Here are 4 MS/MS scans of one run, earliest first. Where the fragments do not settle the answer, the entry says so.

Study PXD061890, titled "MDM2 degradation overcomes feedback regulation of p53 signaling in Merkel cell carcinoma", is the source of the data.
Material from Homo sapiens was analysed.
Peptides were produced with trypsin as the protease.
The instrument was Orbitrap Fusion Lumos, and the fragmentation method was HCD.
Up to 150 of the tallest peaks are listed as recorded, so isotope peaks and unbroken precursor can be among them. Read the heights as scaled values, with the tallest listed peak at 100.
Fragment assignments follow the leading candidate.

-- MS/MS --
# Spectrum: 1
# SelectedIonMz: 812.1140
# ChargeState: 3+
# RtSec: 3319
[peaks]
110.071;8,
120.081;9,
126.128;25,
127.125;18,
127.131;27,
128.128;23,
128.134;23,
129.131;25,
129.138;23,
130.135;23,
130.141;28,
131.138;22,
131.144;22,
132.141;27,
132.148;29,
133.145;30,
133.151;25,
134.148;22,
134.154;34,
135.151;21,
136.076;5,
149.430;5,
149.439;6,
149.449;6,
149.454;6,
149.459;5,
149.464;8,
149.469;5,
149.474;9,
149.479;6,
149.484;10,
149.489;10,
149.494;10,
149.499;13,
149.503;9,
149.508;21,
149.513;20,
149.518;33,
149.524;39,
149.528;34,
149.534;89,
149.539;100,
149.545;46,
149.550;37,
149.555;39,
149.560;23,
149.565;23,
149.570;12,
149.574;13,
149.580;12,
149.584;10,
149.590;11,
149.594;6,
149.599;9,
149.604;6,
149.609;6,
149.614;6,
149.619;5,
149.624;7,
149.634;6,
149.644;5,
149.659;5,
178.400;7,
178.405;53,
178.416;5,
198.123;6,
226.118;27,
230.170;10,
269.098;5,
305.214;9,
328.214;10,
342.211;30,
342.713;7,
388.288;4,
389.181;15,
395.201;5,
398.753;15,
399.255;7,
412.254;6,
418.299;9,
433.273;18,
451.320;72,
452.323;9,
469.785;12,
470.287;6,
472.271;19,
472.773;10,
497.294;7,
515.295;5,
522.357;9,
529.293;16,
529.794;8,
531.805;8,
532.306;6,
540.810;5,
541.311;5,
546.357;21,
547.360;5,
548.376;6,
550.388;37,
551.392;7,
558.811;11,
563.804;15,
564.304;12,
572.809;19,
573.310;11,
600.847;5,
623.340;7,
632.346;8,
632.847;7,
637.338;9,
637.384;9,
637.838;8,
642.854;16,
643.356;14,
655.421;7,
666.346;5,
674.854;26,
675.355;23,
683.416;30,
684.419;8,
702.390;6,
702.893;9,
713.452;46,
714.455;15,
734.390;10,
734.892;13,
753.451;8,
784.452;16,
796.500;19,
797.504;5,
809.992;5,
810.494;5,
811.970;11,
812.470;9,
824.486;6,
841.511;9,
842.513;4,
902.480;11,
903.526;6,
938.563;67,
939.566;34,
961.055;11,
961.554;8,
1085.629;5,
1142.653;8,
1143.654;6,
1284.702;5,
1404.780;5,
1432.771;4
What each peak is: 110.071 = immonium H, 120.081 = immonium F, 126.128 = reporter ion, 127.125 = reporter ion, 127.131 = reporter ion, 128.128 = reporter ion, 128.134 = reporter ion, 129.131 = reporter ion, 129.138 = reporter ion, 130.135 = reporter ion, 130.141 = reporter ion, 131.138 = reporter ion, 131.144 = reporter ion, 132.141 = reporter ion, 132.148 = reporter ion, 133.145 = reporter ion, 133.151 = reporter ion, 134.148 = reporter ion, 134.154 = reporter ion, 135.151 = reporter ion, 136.076 = immonium Y, 305.214 = whole tag, 342.211 = b3++, 342.713 = b3++ iso1, 389.181 = internal-PQY, 398.753 = b4++, 399.255 = b4++ iso1, 433.273 = b1, 451.320 = y1, 452.323 = y1 iso1, 469.785 = y5++, 470.287 = y5++ iso1, 472.271 = b5++, 472.773 = b5++ iso1, 529.293 = b6++, 529.794 = b6++ iso1, 546.357 = b2, 547.360 = b2 iso1, 550.388 = y2, 551.392 = y2 iso1, 563.804 = b7-H2O++, 564.304 = b7-H2O++ iso1, 572.809 = b7++, 573.310 = b7++ iso1, 637.338 = b8-H2O++, 637.838 = b8-H2O++ iso1, 655.421 = a3, 666.346 = b9-NH3++, 674.854 = b9++, 675.355 = b9++ iso1, 683.416 = b3, 684.419 = b3 iso1, 713.452 = y3, 714.455 = y3 iso1, 796.500 = b4, 797.504 = b4 iso1, 824.486 = y4-NH3, 841.511 = y4, 842.513 = y4 iso1, 938.563 = y5, 939.566 = y5 iso1, 1085.629 = y6, 1142.653 = y7, 1143.654 = y7 iso1, 1284.702 = b9-CH4SO
Shortlist:
* [TMTpro]-QIHLM[Oxidation]NSFGFPQYVK[TMTpro] isolated at M+1 | 99%

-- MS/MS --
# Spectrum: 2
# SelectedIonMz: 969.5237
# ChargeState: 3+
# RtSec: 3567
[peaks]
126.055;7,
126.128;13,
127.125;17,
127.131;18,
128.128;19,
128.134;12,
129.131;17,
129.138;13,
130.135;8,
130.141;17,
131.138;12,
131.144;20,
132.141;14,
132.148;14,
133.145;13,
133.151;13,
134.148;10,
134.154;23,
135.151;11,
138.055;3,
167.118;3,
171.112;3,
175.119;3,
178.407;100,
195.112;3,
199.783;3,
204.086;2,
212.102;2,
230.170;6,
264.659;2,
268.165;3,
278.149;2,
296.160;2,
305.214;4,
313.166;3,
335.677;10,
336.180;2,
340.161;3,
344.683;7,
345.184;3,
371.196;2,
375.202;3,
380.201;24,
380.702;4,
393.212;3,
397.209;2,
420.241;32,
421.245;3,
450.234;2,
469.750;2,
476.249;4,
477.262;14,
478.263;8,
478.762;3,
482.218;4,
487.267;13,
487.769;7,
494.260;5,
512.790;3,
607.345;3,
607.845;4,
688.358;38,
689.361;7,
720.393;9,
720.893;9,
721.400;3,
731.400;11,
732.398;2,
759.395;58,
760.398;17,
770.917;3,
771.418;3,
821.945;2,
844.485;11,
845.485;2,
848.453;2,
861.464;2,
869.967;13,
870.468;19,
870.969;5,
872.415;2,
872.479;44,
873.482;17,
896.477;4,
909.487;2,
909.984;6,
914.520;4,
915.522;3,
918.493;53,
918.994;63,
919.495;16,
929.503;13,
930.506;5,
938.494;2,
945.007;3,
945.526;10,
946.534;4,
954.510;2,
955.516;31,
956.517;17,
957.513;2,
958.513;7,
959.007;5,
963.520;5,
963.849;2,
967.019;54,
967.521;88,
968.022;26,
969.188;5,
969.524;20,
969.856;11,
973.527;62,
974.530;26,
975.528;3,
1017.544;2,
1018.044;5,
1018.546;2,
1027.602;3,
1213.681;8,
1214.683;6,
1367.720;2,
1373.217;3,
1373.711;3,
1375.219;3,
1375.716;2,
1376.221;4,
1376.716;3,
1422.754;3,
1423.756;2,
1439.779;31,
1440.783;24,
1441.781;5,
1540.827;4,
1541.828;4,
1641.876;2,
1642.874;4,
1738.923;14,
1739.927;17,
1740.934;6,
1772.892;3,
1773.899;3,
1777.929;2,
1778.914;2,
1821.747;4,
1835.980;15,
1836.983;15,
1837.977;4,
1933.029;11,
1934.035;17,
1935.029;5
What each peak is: 126.128 = reporter ion, 127.125 = reporter ion, 127.131 = reporter ion, 128.128 = reporter ion, 128.134 = reporter ion, 129.131 = reporter ion, 129.138 = reporter ion, 130.135 = reporter ion, 130.141 = reporter ion, 131.138 = reporter ion, 131.144 = reporter ion, 132.141 = reporter ion, 132.148 = reporter ion, 133.145 = reporter ion, 133.151 = reporter ion, 134.148 = reporter ion, 134.154 = reporter ion, 135.151 = reporter ion, 167.118 = internal-PP-CO, 175.119 = y1, 195.112 = internal-PP, 212.102 = internal-PN, 278.149 = internal-TPP-H2O, 296.160 = internal-TPP, 305.214 = whole tag, 340.161 = internal-GPNA, 393.212 = internal-TPPP, 397.209 = internal-PPTT, 420.241 = b1, 421.245 = b1 iso1, 477.262 = b2, 478.263 = b2 iso1, 482.218 = y3, 494.260 = internal-PPPTT, 607.345 = y6++, 607.845 = y6++ iso1, 688.358 = b4, 689.361 = b4 iso1, 720.393 = y8++, 720.893 = y8++ iso1, 721.400 = y8++ iso2, 731.400 = a5, 732.398 = a5 iso1, 759.395 = b5, 760.398 = b5 iso1, 770.917 = y9++, 771.418 = y9++ iso1, 844.485 = a6, 845.485 = a6 iso1, 869.967 = y11++, 870.468 = y11++ iso1, 870.969 = y11++ iso2, 872.479 = b6, 873.482 = b6 iso1, 909.487 = y12-H2O++, 909.984 = y12-NH3++, 914.520 = y4, 915.522 = y4 iso1, 918.493 = y12++, 918.994 = y12++ iso1, 919.495 = y12++ iso2, 945.526 = a7, 946.534 = a7 iso1, 955.516 = b7-H2O, 956.517 = b7-H2O iso1, 957.513 = b7-H2O iso2, 958.513 = y13-NH3++, 959.007 = y13-NH3++ iso1, 963.520 = prec-NH3+++, 963.849 = prec-NH3+++ iso1, 967.019 = y13++, 967.521 = y13++ iso1, 968.022 = y13++ iso2, 969.188 = prec+++, 969.524 = prec+++ iso1, 969.856 = prec+++ iso2, 973.527 = b7, 974.530 = b7 iso1, 975.528 = b7 iso2, 1017.544 = y14++, 1018.044 = y14++ iso1, 1018.546 = y14++ iso2, 1027.602 = y5, 1213.681 = y6, 1214.683 = y6 iso1, 1422.754 = y8-NH3, 1423.756 = y8-NH3 iso1, 1439.779 = y8, 1440.783 = y8 iso1, 1441.781 = y8 iso2, 1540.827 = y9, 1541.828 = y9 iso1, 1641.876 = y10, 1642.874 = y10 iso1, 1738.923 = y11, 1739.927 = y11 iso1, 1740.934 = y11 iso2, 1835.980 = y12, 1836.983 = y12 iso1, 1837.977 = y12 iso2, 1933.029 = y13, 1934.035 = y13 iso1, 1935.029 = y13 iso2
Shortlist:
* [TMTpro]-DGPNALTPPPTTPEWIK[TMTpro]FC[Carbamidomethyl]R isolated at M+1 | 99%

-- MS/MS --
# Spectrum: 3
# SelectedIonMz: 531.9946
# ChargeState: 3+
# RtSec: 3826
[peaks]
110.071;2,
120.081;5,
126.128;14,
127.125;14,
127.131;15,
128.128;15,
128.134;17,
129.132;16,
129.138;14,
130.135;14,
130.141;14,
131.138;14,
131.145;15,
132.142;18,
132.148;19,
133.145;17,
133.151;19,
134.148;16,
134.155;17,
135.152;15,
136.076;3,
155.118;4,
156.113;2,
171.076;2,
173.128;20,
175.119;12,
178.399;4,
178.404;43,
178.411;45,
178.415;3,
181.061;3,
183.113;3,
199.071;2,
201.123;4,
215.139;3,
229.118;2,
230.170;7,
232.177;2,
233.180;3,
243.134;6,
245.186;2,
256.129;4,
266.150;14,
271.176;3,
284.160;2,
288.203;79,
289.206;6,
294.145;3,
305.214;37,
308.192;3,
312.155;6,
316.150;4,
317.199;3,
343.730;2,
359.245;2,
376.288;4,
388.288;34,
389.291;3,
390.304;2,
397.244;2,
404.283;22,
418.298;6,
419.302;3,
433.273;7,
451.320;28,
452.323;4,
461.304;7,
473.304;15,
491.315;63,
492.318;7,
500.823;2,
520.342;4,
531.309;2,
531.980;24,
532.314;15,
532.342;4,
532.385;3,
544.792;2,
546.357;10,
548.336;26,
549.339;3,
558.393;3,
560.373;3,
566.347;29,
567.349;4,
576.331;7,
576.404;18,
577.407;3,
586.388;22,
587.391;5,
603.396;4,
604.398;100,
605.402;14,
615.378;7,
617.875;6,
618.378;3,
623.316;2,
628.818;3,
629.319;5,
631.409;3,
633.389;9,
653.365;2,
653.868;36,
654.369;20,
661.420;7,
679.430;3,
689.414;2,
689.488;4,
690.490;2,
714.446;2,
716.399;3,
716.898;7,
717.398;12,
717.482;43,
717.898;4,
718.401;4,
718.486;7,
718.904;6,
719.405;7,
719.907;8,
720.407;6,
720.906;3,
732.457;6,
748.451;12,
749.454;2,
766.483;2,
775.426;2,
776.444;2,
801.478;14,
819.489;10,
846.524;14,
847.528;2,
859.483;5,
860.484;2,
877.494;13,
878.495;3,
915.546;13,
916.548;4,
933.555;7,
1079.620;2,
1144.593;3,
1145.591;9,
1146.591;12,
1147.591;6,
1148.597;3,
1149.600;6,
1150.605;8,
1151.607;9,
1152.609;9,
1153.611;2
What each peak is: 126.128 = reporter ion, 127.125 = reporter ion, 127.131 = reporter ion, 128.128 = reporter ion, 128.134 = reporter ion, 129.132 = reporter ion, 129.138 = reporter ion, 130.135 = reporter ion, 130.141 = reporter ion, 131.138 = reporter ion, 131.145 = reporter ion, 132.142 = reporter ion, 132.148 = reporter ion, 133.145 = reporter ion, 133.151 = reporter ion, 134.148 = reporter ion, 134.155 = reporter ion, 135.152 = reporter ion, 294.145 = internal-LES[Dehydrated]-H2O, 305.214 = whole tag, 312.155 = internal-LES[Dehydrated], 376.288 = a1, 404.283 = b1, 451.320 = y1, 452.323 = y1 iso1, 473.304 = b2-H2O, 491.315 = b2, 492.318 = b2 iso1, 548.336 = y2-H2O, 549.339 = y2-H2O iso1, 566.347 = y2, 567.349 = y2 iso1, 576.404 = a3, 577.407 = a3 iso1, 586.388 = b3-H2O, 587.391 = b3-H2O iso1, 604.398 = b3, 605.402 = b3 iso1, 661.420 = y3-H2O, 679.430 = y3, 689.488 = a4, 690.490 = a4 iso1, 717.482 = b4, 718.486 = b4 iso1, 748.451 = y4, 749.454 = y4 iso1, 846.524 = b5, 847.528 = b5 iso1, 859.483 = y5-H2O, 860.484 = y5-H2O iso1, 877.494 = y5, 878.495 = y5 iso1, 915.546 = b6, 916.548 = b6 iso1
Shortlist:
* [TMTpro]-VSILES[Dehydrated]LDK[TMTpro] | 55%
* [TMTpro]-VSILESLD[Dehydrated]K[TMTpro] | 30%
Same sequence; the site is what is uncertain.

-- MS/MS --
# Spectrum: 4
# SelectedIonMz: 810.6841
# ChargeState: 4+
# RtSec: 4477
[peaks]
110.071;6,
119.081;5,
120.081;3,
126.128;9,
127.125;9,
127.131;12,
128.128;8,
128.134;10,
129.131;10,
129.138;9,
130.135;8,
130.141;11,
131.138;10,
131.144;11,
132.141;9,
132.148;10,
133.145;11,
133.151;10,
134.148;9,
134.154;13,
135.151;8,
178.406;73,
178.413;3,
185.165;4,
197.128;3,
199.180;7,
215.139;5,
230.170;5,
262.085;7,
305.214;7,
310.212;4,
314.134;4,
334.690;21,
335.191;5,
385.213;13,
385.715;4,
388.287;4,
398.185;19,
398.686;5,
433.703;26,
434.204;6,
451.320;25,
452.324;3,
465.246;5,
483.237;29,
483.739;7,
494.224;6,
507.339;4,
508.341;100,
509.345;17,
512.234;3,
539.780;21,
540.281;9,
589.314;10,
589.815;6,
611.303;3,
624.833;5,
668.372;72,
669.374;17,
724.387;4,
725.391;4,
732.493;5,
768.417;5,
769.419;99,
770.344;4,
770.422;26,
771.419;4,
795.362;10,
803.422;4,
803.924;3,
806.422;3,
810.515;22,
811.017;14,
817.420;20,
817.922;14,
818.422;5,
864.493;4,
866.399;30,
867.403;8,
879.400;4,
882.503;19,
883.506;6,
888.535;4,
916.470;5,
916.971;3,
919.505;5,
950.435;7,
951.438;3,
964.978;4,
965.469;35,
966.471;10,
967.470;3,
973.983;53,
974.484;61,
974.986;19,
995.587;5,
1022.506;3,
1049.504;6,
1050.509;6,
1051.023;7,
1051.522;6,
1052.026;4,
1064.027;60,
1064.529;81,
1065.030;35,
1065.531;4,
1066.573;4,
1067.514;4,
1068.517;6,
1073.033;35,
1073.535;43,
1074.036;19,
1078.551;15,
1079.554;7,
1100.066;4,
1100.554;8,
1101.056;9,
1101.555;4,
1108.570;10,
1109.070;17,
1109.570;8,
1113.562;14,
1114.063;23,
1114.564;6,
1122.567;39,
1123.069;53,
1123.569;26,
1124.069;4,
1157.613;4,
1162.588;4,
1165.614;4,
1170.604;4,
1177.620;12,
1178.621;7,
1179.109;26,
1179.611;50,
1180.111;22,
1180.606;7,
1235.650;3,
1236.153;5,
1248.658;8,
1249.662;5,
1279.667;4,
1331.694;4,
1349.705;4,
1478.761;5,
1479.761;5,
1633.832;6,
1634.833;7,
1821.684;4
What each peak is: 110.071 = immonium H, 120.081 = immonium F, 126.128 = reporter ion, 127.125 = reporter ion, 127.131 = reporter ion, 128.128 = reporter ion, 128.134 = reporter ion, 129.131 = reporter ion, 129.138 = reporter ion, 130.135 = reporter ion, 130.141 = reporter ion, 131.138 = reporter ion, 131.144 = reporter ion, 132.141 = reporter ion, 132.148 = reporter ion, 133.145 = reporter ion, 133.151 = reporter ion, 134.148 = reporter ion, 134.154 = reporter ion, 135.151 = reporter ion, 197.128 = internal-IT-H2O, 215.139 = internal-IT, 262.085 = internal-TC[Carbamidomethyl], 305.214 = whole tag, 314.134 = internal-PTD, 334.690 = y3++, 335.191 = y3++ iso1, 385.213 = y4++, 385.715 = y4++ iso1, 451.320 = y1, 452.324 = y1 iso1, 465.246 = b1, 483.237 = internal-TFHP, 508.341 = y2, 509.345 = y2 iso1, 512.234 = internal-PTDPT, 611.303 = internal-PTDPTV, 668.372 = y3, 669.374 = y3 iso1, 769.419 = y4, 770.422 = y4 iso1, 771.419 = y4 iso2, 795.362 = b4, 817.420 = b12++, 817.922 = b12++ iso1, 818.422 = b12++ iso2, 864.493 = y5-H2O, 866.399 = b5, 867.403 = b5 iso1, 882.503 = y5, 883.506 = y5 iso1, 916.470 = b14++, 916.971 = b14++ iso1, 964.978 = b15-H2O++, 965.469 = b6, 966.471 = b6 iso1, 967.470 = b6 iso2, 973.983 = b15++, 974.484 = b15++ iso1, 974.986 = b15++ iso2, 995.587 = y6, 1022.506 = b16++, 1064.027 = b17-H2O++, 1064.529 = b17-H2O++ iso1, 1065.030 = b17-H2O++ iso2, 1065.531 = b17-H2O++ iso3, 1073.033 = b17++, 1073.535 = b17++ iso1, 1074.036 = b17++ iso2, 1078.551 = b7, 1079.554 = b7 iso1, 1113.562 = b18-H2O++, 1114.063 = b18-NH3++, 1114.564 = b18-NH3++ iso1, 1122.567 = b18++, 1123.069 = b18++ iso1, 1123.569 = b18++ iso2, 1124.069 = b18++ iso3, 1170.604 = b19-NH3++, 1177.620 = b8, 1178.621 = b8 iso1, 1179.109 = b19++, 1179.611 = b19++ iso1, 1180.111 = b19++ iso2, 1180.606 = b19++ iso3, 1235.650 = b20++, 1236.153 = b20++ iso1, 1248.658 = b9, 1249.662 = b9 iso1, 1331.694 = b10-H2O, 1349.705 = b10, 1478.761 = b11-H2O, 1479.761 = b11-H2O iso1, 1633.832 = b12, 1634.833 = b12 iso1
Shortlist:
* [TMTpro]-C[Carbamidomethyl]SNEAVLVATFHPTDPTVLITC[Carbamidomethyl]GK[TMTpro] isolated at M+1 | 99%